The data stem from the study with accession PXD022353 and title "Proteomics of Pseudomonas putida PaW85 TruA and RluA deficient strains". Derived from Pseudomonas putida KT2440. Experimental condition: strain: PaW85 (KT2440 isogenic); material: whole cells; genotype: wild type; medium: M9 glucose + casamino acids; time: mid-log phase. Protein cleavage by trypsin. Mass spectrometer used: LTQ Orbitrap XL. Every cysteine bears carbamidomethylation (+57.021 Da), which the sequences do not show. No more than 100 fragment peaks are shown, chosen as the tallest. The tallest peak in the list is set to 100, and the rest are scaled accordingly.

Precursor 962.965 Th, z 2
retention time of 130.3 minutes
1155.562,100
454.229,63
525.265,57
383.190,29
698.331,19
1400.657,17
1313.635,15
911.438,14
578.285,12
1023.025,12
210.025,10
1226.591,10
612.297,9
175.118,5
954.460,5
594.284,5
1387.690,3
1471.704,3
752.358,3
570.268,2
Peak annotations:
175.12,y1
570.27,y5
698.33,y7
911.44,y10
1155.56,y12
578.29,y12++
1226.59,y13
1313.64,y14
1400.66,y15
1471.70,y16
383.19,b4
454.23,b5
525.27,b6
612.30,b7
594.28,b7-H2O
752.36,b9-H2O
954.46,precursor-NH3++
Ranking: {"[Gln->pyro-Glu]-QLTGAASSAPFGGVGASGNHR": "99%"}
Mods: cyclisation to pyroglutamate on the N-terminus; Formula: C81H125N27O28; Theoretical neutral mass: 1923.9187 Da; Backbone bonds with an ion: 10 of 20; Protein match: N-succinylglutamate 5-semialdehyde dehydrogenase (astD, Q88EI4); Location: 433-453; Protein's organism: Pseudomonas putida; Observed mass: 1923.915 Da; Order taken from the database: Q1-G4, P10-F11, G12-V14, G15-A16, S17-H20